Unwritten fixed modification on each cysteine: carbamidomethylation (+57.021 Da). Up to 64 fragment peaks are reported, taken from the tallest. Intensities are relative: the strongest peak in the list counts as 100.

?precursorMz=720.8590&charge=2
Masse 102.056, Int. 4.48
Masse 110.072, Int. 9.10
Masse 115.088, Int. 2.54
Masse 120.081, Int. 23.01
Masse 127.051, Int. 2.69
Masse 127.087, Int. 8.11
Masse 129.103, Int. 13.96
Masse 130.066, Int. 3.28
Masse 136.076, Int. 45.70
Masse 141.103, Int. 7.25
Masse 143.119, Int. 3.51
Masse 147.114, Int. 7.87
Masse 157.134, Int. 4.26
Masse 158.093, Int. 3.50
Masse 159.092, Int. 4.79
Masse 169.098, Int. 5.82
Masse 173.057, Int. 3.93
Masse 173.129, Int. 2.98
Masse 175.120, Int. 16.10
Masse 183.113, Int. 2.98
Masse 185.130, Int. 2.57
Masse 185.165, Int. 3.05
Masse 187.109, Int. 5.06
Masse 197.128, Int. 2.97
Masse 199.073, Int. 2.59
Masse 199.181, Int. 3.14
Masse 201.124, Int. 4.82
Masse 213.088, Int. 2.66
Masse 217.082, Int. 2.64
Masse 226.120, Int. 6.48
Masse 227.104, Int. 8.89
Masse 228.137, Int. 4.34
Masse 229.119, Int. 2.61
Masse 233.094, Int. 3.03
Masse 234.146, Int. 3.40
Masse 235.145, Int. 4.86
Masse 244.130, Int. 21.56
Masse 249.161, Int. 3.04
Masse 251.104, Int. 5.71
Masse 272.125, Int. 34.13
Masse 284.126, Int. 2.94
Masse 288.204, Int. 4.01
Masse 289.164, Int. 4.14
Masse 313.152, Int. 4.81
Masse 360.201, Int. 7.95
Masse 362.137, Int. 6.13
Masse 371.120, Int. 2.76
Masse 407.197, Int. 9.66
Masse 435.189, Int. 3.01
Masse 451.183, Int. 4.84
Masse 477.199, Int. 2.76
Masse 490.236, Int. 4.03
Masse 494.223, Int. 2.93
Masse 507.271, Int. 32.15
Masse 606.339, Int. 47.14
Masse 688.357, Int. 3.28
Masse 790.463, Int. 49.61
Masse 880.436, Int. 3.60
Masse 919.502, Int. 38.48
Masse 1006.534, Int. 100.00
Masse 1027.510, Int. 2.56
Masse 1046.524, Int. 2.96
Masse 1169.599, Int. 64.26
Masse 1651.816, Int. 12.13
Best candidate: N(+0.98)GVYSEAIVFANR, high, 98%
Theoretical neutral mass: 1439.7045 Da
Mass error: -0.7 ppm
Bonds covered: 10 of 12
Protein match: DEAD/DEAH box helicase family protein (HWQ14_10605, A0A7H8UE78)
Residues: 391-403
Species: Enterobacter cloacae
Measured neutral mass: 1439.703 Da
Peak labels:
Masse 102.056, Int. 4.48 <Imm-E>
Masse 110.072, Int. 9.10 <none>
Masse 115.088, Int. 2.54 <none>
Masse 120.081, Int. 23.01 <Imm-F>
Masse 127.051, Int. 2.69 <none>
Masse 127.087, Int. 8.11 <none>
Masse 129.103, Int. 13.96 <none>
Masse 130.066, Int. 3.28 <none>
Masse 136.076, Int. 45.70 <Imm-Y>
Masse 141.103, Int. 7.25 <none>
Masse 143.119, Int. 3.51 <none>
Masse 147.114, Int. 7.87 <none>
Masse 157.134, Int. 4.26 <internal AI-CO>
Masse 158.093, Int. 3.50 <y1-NH3+>
Masse 159.092, Int. 4.79 <none>
Masse 169.098, Int. 5.82 <none>
Masse 173.057, Int. 3.93 <b2+>
Masse 173.129, Int. 2.98 <none>
Masse 175.120, Int. 16.10 <y1+>
Masse 183.113, Int. 2.98 <none>
Masse 185.130, Int. 2.57 <internal AI>
Masse 185.165, Int. 3.05 <none>
Masse 187.109, Int. 5.06 <none>
Masse 197.128, Int. 2.97 <none>
Masse 199.073, Int. 2.59 <internal SE-H2O>
Masse 199.181, Int. 3.14 <none>
Masse 201.124, Int. 4.82 <none>
Masse 213.088, Int. 2.66 <none>
Masse 217.082, Int. 2.64 <internal SE>
Masse 226.120, Int. 6.48 <none>
Masse 227.104, Int. 8.89 <none>
Masse 228.137, Int. 4.34 <none>
Masse 229.119, Int. 2.61 <none>
Masse 233.094, Int. 3.03 <internal YS-H2O>
Masse 234.146, Int. 3.40 <none>
Masse 235.145, Int. 4.86 <none>
Masse 244.130, Int. 21.56 <a3+>
Masse 249.161, Int. 3.04 <none>
Masse 251.104, Int. 5.71 <internal YS>
Masse 272.125, Int. 34.13 <b3+>
Masse 284.126, Int. 2.94 <none>
Masse 288.204, Int. 4.01 <none>
Masse 289.164, Int. 4.14 <y2+>
Masse 313.152, Int. 4.81 <none>
Masse 360.201, Int. 7.95 <y3+>
Masse 362.137, Int. 6.13 <none>
Masse 371.120, Int. 2.76 <none>
Masse 407.197, Int. 9.66 <a4+>
Masse 435.189, Int. 3.01 <b4+>
Masse 451.183, Int. 4.84 <internal YSEA>
Masse 477.199, Int. 2.76 <none>
Masse 490.236, Int. 4.03 <none>
Masse 494.223, Int. 2.93 <none>
Masse 507.271, Int. 32.15 <y4+>
Masse 606.339, Int. 47.14 <y5+>
Masse 688.357, Int. 3.28 <none>
Masse 790.463, Int. 49.61 <y7+>
Masse 880.436, Int. 3.60 <none>
Masse 919.502, Int. 38.48 <y8+>
Masse 1006.534, Int. 100.00 <y9+>
Masse 1027.510, Int. 2.56 <none>
Masse 1046.524, Int. 2.96 <none>
Masse 1169.599, Int. 64.26 <y10+>
Masse 1651.816, Int. 12.13 <none>

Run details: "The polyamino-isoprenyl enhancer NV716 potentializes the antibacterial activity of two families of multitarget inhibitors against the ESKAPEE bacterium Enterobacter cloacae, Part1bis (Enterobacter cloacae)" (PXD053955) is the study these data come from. The sample comes from Enterobacter cloacae. Sample conditions: strain: ATCC 23355; material: cell lysate; extract: streptavidin enrichment of click-labelled proteins. Digested with trypsin. The mass spectrometer was Q Exactive Plus. The peak lists were processed by MaxQuant, which moves fragments of known charge to their 1+ m/z.